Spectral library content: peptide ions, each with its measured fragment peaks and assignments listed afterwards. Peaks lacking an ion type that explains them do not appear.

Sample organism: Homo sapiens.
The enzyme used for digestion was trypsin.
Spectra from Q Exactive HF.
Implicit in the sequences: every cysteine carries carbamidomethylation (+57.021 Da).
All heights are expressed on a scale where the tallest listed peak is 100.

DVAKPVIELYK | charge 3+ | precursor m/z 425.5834
102.056 2 immonium E
129.102 99 y(1)-H2O
130.087 12 y(1)-NH3
136.076 17 immonium Y
147.113 18 y(1)
169.133 20 internal PV-CO
187.108 100 a(2)
197.129 16 internal PV
200.140 11 internal AK
215.103 12 b(2)
215.140 7 internal IE-CO
243.134 11 internal IE
310.176 20 y(2)
310.213 6 internal PVI
325.223 2 internal KPV
356.218 6 internal IEL
423.259 8 y(3)
431.258 8 y(7)^2
439.253 14 internal PVIE
534.294 8 y(4)-H2O
552.302 14 y(4)
610.355 7 b(6)
665.384 13 y(5)
764.456 7 y(6)
861.508 24 y(7)
P(correct): 99%

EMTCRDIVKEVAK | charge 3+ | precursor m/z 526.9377
102.055 6 a(1)
129.102 100 y(1)-H2O
130.087 33 y(1)-NH3
147.113 29 y(1)
201.123 7 y(2)-NH3
218.149 13 y(2)
233.095 19 a(2)
317.217 5 y(3)
357.215 6 internal VKE
428.250 12 y(4)-H2O
446.260 6 y(4)
520.929 7 precursor-H2O^3
574.356 20 y(5)
622.784 7 b(10)-H2O^2
650.849 4 y(11)-H2O^2
659.857 20 y(11)^2
673.420 7 y(6)
775.278 29 b(6)-H2O
793.303 6 b(6)
888.371 7 b(7)-H2O
987.433 20 b(8)-H2O
P(correct): 99%

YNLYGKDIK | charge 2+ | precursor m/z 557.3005
129.102 21 y(1)-H2O
130.086 9 y(1)-NH3
136.076 100 immonium Y
147.113 20 y(1)
186.124 5 internal GK
200.139 5 internal NL-CO
228.134 2 internal NL
242.185 1 y(2)-H2O
250.119 5 a(2)
260.197 21 y(2)
261.086 9 b(2)-NH3
278.113 45 b(2)
301.150 5 internal GKD
349.186 2 internal YGK
357.214 2 y(3)-H2O
375.224 4 y(3)
391.197 6 b(3)
414.235 4 internal GKDI
418.746 1 y(7)^2
464.214 11 internal YGKD
560.342 13 y(5)
723.404 23 y(6)
836.489 16 y(7)
854.403 6 b(7)
933.502 1 y(8)-NH3
950.534 8 y(8)
P(correct): 99%

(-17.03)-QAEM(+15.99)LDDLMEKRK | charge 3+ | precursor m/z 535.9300
102.055 17 immonium E
129.102 100 y(1)-H2O
130.086 15 y(1)-NH3
147.112 27 y(1)
155.081 23 a(2)
183.076 13 b(2)
312.118 13 b(3)
431.306 13 y(3)
460.258 25 y(7)^2
514.593 20 precursor-CH4SO^3
517.763 23 y(8)^2
560.348 14 y(4)
574.312 22 y(9)^2
691.387 19 y(5)
P(correct): 90%